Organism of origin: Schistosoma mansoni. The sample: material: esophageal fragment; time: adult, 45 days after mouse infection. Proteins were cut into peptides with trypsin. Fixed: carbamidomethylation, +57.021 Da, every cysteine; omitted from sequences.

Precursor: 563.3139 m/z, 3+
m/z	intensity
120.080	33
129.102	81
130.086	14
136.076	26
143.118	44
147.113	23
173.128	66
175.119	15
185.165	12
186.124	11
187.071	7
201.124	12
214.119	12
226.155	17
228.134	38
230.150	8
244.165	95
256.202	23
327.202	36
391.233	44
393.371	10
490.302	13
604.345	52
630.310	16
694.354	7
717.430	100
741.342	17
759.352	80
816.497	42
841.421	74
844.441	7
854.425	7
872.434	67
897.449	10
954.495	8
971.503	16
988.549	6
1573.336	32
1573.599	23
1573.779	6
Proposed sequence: TKVDGEELVLNVFPK
Estimated probability: 0.99
Modified residues: none; Chemical formula: C77H126N18O24; Theoretical neutral mass: 1686.9192 Da; Matched intensity: 69%; Cleavages seen: 10 of 14; Protein's organism: Schistosoma mansoni
Explained peaks:
* 120.080 = imm F
* 129.102 = y1-H2O
* 130.086 = y1-NH3
* 147.113 = y1
* 186.124 = internal NV-CO
* 187.071 = internal GE
* 214.119 = internal NV
* 226.155 = y2-H2O
* 228.134 = internal LN
* 230.150 = b2
* 244.165 = y2
* 327.202 = internal VLN
* 391.233 = y3
* 490.302 = y4
* 604.345 = y5
* 630.310 = b6
* 717.430 = y6
* 741.342 = b7-H2O
* 759.352 = b7
* 816.497 = y7
* 844.441 = a8
* 854.425 = b8-H2O
* 872.434 = b8
* 971.503 = b9